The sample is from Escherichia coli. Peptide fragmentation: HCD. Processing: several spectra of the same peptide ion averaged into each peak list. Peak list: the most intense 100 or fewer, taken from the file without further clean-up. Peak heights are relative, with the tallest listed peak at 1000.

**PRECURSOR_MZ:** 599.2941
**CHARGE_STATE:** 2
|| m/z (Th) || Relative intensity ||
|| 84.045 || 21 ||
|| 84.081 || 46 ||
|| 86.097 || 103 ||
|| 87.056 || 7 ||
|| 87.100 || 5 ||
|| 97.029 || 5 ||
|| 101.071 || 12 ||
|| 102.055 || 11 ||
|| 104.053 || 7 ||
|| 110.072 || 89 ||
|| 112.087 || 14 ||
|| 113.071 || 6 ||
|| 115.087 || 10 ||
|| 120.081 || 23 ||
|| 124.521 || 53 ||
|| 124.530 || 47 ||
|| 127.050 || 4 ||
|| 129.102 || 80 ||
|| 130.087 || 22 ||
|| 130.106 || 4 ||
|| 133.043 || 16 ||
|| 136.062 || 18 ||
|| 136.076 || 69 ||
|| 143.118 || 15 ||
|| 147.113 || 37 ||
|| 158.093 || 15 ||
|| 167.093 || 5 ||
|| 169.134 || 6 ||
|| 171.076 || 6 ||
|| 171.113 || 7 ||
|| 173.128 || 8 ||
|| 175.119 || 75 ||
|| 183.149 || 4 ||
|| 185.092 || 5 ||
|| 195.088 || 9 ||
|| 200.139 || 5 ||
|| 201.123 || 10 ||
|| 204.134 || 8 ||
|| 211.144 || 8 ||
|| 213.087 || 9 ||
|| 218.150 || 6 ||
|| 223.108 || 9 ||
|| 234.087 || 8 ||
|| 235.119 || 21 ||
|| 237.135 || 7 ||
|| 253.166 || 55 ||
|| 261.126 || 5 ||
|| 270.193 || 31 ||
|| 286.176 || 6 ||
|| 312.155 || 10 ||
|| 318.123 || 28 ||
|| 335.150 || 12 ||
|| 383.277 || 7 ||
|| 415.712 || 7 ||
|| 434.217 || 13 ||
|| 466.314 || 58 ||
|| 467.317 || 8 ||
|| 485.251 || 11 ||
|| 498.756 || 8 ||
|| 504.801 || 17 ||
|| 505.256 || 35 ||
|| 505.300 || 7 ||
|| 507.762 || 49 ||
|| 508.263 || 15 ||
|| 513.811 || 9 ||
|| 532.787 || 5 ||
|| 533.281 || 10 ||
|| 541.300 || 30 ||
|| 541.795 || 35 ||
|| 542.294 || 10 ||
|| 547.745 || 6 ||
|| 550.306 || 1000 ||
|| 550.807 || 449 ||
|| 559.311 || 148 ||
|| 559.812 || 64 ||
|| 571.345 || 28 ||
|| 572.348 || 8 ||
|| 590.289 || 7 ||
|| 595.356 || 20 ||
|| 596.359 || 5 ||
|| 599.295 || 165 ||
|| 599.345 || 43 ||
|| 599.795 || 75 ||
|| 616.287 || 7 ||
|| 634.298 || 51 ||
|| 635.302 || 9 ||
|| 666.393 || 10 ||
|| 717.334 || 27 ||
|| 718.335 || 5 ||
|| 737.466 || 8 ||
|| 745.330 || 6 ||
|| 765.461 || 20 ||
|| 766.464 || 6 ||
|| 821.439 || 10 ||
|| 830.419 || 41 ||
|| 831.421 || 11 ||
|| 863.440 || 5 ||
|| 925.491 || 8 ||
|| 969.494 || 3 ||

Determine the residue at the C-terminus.
R (arginine).

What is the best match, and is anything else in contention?
LRIT(ph)EAVC(cam)R
Match confidence: 99%

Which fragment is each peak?
84.045: imm(E-H2O); 86.097: imm(L/I); 87.100: imm(L/I)+i; 102.055: imm(E); 112.087: imm(R-NH3); 133.043: imm(C(cam)); 143.118: int. AV-CO; 158.093: y1-NH3; 171.113: int. AV; 175.119: y1; 253.166: b2-NH3; 270.193: b2; 318.123: y2-NH3; 335.150: y2; 383.277: b3; 415.712: y7-H3PO4^2; 434.217: y3; 466.314: b4-H3PO4; 467.317: b4-H3PO4+i; 505.256: y4; 550.306: precursor-H3PO4^2; 550.807: precursor-H3PO4^2+i; 590.289: precursor-H2O^2; 595.356: b5-H3PO4; 596.359: b5-H3PO4+i; 599.295: precursor^2; 599.795: precursor^2+i; 616.287: y5-H2O; 634.298: y5; 635.302: y5+i; 666.393: b6-H3PO4; 717.334: y6-H3PO4; 718.335: y6-H3PO4+i; 765.461: b7-H3PO4; 766.464: b7-H3PO4+i; 830.419: y7-H3PO4; 831.421: y7-H3PO4+i; 863.440: b7; 925.491: b8-H3PO4

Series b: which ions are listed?
b2, b3 and b7.

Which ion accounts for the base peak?
At m/z 550.306: precursor-H3PO4^2, corresponding to the whole peptide after loss of phosphoric acid.

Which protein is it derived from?
Pyruvate kinase I (pykF, P0AD61), residues 352 to 360.